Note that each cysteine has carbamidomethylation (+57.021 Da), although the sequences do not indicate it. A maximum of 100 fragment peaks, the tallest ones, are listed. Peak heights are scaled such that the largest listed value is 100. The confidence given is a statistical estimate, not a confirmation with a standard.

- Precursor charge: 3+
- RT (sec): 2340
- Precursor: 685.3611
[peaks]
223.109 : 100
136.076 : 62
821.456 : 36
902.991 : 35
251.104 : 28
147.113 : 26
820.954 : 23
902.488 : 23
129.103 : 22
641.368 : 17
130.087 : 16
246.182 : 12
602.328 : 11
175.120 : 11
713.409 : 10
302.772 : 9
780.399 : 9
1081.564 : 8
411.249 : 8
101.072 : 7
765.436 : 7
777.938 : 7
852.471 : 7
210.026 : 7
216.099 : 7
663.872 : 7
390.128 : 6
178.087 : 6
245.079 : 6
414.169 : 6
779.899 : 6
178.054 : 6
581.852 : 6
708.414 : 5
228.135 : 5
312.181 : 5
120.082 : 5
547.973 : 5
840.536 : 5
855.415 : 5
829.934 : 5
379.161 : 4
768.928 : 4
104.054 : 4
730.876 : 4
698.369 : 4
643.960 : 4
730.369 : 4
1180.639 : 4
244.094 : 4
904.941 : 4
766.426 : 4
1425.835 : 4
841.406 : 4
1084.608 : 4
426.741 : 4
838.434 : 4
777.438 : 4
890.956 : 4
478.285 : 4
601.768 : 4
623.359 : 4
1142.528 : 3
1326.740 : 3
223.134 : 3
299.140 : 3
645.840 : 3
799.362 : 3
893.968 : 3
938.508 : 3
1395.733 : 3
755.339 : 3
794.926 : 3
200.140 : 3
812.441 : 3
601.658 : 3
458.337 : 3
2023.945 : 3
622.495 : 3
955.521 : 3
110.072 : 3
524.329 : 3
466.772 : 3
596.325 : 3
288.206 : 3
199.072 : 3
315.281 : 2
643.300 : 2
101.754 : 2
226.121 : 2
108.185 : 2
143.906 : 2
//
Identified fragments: 101.072 -> Q immonium | 129.103 -> y1-H2O | 130.087 -> y1-NH3 | 136.076 -> Y immonium | 147.113 -> y1 | 200.140 -> QV-CO internal | 216.099 -> SQ internal | 223.109 -> a2 | 228.135 -> QV internal | 245.079 -> ED internal | 246.182 -> y2 | 251.104 -> b2 | 379.161 -> YSQ internal | 414.169 -> b3 | 458.337 -> y4 | 478.285 -> y8 2+ | 663.872 -> y11 2+ | 713.409 -> y12 2+ | 768.928 -> y13-NH3 2+ | 777.438 -> y13 2+ | 777.938 -> y13 2+ M+1 | 812.441 -> y14-NH3 2+ | 820.954 -> y14 2+ | 821.456 -> y14 2+ M+1 | 840.536 -> y7 | 855.415 -> b14 2+ | 893.968 -> y15-NH3 2+ | 902.488 -> y15 2+ | 902.991 -> y15 2+ M+1 | 904.941 -> b15 2+ | 1084.608 -> y9 | 1326.740 -> y11
Sequences that fit:
- SYYSQVNKEDRPELVVK 0.99
Mods: none | Precursor error: +6.5 ppm | Bond coverage: 12 of 16 | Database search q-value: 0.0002

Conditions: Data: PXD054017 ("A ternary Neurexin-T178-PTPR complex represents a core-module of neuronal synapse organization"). Species in the dataset: Mus musculus and Rattus norvegicus. Protein digestion was performed with trypsin. The technique used to fragment the peptides was HCD.